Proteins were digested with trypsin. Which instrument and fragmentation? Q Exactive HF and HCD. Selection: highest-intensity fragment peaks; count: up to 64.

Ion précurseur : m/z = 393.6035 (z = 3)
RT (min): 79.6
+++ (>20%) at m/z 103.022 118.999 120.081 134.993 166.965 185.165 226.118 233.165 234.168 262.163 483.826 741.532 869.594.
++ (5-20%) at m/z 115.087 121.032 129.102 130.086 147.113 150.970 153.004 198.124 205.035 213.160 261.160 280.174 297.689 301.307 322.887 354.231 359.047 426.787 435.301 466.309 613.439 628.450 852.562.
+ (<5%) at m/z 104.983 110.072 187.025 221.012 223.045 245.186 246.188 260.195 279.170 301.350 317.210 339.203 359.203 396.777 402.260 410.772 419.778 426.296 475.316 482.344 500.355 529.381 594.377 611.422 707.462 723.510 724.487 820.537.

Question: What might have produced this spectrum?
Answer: {"LVPQLVRILK": "near certain"}

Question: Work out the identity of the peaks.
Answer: 185.165 [a2], 483.826 [y8^2], 741.532 [y6], 869.594 [y7], 213.160 [b2], 322.887 [y8^3], 147.113 [y1], 628.450 [y5], 130.086 [y1-NH3], 426.787 [y7-NH3^2], 129.102 [y1-H2O], 852.562 [y7-NH3], 435.301 [y7^2], 339.203 [internal PQL], 529.381 [y4], 260.195 [y2], 475.316 [y8-NH3^2], 482.344 [internal LVRI], 611.422 [y5-NH3]